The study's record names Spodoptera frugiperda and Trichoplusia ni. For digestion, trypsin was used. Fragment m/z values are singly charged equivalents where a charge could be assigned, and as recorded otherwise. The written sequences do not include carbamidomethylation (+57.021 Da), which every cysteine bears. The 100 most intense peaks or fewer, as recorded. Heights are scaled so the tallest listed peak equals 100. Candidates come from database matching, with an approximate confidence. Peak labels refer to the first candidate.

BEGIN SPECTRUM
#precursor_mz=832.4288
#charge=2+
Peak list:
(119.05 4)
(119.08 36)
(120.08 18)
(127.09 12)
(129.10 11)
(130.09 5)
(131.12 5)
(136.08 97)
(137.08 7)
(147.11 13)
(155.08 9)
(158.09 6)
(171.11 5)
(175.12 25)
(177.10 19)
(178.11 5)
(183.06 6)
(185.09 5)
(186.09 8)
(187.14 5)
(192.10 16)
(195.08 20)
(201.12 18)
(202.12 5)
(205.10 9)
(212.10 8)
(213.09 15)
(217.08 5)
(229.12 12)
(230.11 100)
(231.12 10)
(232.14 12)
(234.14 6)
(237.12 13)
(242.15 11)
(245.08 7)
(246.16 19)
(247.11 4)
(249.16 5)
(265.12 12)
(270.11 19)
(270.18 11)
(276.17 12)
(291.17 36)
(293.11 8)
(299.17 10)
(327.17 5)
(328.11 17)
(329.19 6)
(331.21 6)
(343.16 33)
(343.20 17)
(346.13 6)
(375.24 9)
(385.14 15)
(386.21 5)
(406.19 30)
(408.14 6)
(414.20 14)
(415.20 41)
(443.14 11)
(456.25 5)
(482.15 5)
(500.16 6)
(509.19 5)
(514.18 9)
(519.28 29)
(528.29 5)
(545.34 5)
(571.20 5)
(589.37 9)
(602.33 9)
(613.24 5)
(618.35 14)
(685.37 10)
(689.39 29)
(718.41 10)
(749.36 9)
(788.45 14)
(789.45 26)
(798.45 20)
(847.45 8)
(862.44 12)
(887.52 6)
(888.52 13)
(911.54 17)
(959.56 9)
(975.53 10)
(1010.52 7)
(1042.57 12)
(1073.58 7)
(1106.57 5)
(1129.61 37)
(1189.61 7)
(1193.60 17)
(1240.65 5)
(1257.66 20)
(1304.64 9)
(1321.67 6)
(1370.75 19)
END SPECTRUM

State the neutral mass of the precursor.
1662.843 Da. Working: subtract the proton mass 1.00728 from the m/z, then multiply by 2.

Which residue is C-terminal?
The residue is arginine (R).

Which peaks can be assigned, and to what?
175.12 y1 +R, 246.16 y2 +A, 602.33 y5 +NLE, 749.36 y6 +M(ox), 862.44 y7 +L, 975.53 y8 +L, 1106.57 y9 +M, 1193.60 y10 +S, 1321.67 y11 +Q, 230.11 b2 +TQ, 343.20 b3 +L, 158.09 y1-NH3, 685.37 y6-CH4SO, 798.45 y7-CH4SO, 911.54 y8-CH4SO, 1042.57 y9-CH4SO, 1129.61 y10-CH4SO, 1257.66 y11-CH4SO, 1304.64 y11-NH3, 1370.75 y12-CH4SO, 212.10 b2-H2O, 213.09 b2-NH3, 202.12 a2, 231.12 b2 13C

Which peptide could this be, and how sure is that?
TQLQSMLLM(ox)NLEAR 0.99